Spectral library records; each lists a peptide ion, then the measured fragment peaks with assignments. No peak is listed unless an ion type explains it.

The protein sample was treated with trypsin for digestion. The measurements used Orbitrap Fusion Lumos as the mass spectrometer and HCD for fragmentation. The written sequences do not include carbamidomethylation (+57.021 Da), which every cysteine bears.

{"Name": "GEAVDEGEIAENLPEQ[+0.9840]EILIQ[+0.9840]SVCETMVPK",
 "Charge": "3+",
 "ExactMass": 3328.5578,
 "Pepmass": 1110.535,
 "peaks": [[147.113, 41, "y1"], [226.155, 68, "y2-H2O"], [244.166, 1000, "y2"], [343.234, 207, "y3"], [474.274, 59, "y4"], [575.321, 50, "y5"], [704.365, 44, "y6"], [787.312, 71, "b8"], [864.394, 151, "y7"], [900.394, 149, "b9"], [1001.990, 51, "y17^2+"], [1050.495, 206, "y9"], [1100.468, 97, "b11"], [1104.514, 88, "prec-H2O^3+"], [1179.543, 172, "y10"], [1214.519, 54, "b12"], [1292.622, 121, "y11"], [1310.579, 54, "b13-NH3"], [1327.602, 264, "b13"], [1405.700, 59, "y12"], [1811.781, 45, "b17"], [1924.865, 62, "b18"], [2037.944, 38, "b19"], [2151.025, 48, "b20"], [2152.024, 85, "b20 13C"]]}
Estimated probability: 90%